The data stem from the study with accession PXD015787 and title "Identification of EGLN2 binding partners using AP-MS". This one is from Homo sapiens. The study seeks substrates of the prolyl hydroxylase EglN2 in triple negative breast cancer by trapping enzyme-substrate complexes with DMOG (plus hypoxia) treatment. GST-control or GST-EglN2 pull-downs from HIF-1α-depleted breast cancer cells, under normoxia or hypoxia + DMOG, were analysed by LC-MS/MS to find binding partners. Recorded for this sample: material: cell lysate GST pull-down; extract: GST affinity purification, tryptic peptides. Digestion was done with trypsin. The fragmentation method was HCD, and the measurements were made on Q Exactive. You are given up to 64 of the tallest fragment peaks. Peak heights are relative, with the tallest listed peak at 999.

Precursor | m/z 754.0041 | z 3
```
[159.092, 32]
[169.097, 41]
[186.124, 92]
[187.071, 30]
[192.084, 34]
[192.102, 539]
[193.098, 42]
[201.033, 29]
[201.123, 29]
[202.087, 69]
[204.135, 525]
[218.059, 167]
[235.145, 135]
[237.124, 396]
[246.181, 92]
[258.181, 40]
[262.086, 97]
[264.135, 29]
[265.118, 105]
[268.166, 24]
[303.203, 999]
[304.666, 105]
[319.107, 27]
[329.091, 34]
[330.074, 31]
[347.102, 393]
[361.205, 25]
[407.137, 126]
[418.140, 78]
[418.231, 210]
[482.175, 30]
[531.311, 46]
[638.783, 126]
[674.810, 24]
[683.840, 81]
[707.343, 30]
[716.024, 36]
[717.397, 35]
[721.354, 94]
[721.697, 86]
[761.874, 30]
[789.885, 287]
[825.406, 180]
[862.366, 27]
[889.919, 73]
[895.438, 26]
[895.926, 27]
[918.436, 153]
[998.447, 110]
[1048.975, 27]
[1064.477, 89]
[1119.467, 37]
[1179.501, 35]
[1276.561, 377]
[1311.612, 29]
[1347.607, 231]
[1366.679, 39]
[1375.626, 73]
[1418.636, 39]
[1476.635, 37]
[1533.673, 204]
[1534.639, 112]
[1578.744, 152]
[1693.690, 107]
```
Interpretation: YTC[Carbamidomethyl]GEAPDYDRSQWLDVK[Carbamidomethyl] [more likely than not, 75%]
Assigned peaks:
y2	303.203
y1	204.135
a2	237.124
internal-C[Carbamidomethyl]GE	347.102
y12(2+)	789.885
y3	418.231
y13(2+)	825.406
internal-C[Carbamidomethyl]G	218.059
y15(2+)	918.436
y12	1578.744
b3-H2O	407.137
y16(2+)	998.447
b2	265.118
internal-TC[Carbamidomethyl]	262.086
y1-H2O	186.124
y10(2+)	683.840
internal-C[Carbamidomethyl]GEA	418.140
y14(2+)	889.919
y4	531.311
internal-AP	169.097
y10	1366.679
y5	717.397
internal-C[Carbamidomethyl]GE-H2O	329.091
Imm-W	159.092
internal-GE	187.071
b4	482.175
internal-TC[Carbamidomethyl]G	319.107
y17(2+)	1048.975